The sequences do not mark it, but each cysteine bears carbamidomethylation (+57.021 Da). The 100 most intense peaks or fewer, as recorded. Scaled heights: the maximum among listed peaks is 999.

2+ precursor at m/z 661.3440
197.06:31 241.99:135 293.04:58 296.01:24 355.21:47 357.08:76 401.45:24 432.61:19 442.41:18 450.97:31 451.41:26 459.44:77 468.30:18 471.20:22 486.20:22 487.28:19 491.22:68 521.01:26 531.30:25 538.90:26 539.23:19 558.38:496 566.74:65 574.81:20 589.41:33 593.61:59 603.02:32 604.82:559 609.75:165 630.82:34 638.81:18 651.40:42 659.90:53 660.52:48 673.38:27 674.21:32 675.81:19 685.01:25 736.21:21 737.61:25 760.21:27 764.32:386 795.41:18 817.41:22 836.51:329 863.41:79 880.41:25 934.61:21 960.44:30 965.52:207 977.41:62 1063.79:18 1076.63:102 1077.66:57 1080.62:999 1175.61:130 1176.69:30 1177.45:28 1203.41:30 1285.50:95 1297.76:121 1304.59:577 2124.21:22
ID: IKDEYDVNVVK, 99%
Modified residues: none; Elemental formula: C59H96N14O20; Calculated mass: 1320.6925 Da; Intensity explained: 64%; Backbone bonds with an ion: 10 of 10; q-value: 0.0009; Order not fixed by the main ion series: none
Ions assigned:
- y9, 1080.62
- y10^2, 604.82
- y5, 558.38
- b6, 764.32
- y7, 836.51
- y8, 965.52
- b2, 241.99
- b10, 1175.61
- b9, 1076.63
- b7, 863.41
- y4, 459.44
- b3, 357.08
- b8, 977.41
- b9 isotope, 1077.66
- b10 isotope, 1176.69
- b8-NH3, 960.44
- y6, 673.38
- b9^2, 538.90
- b4, 486.20
- b4-H2O, 468.30

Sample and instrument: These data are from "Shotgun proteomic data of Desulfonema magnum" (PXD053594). The sample was prepared from Desulfonema magnum str. Montpellier. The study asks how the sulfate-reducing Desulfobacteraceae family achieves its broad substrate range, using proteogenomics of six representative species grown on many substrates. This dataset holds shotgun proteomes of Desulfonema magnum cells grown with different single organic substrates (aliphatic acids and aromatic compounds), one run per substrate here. Cell pellets lysed in urea/thiourea buffer, reduced, alkylated, in-solution trypsin digest (1 µg); nanoLC trap-column with 25 cm C18 column, 240 min gradient; captive spray ESI, amaZon speed ETD ion trap, positive mode, top-20 MS/MS. Sample details: material: cells; medium: 4-hydroxybenzoate; extract: whole-cell lysate, in-solution tryptic digest (shotgun). Proteins were digested with trypsin. MS/MS acquired on Bruker Daltonics amaZon series. Fragment masses are of low resolution, good to about 0.5 m/z.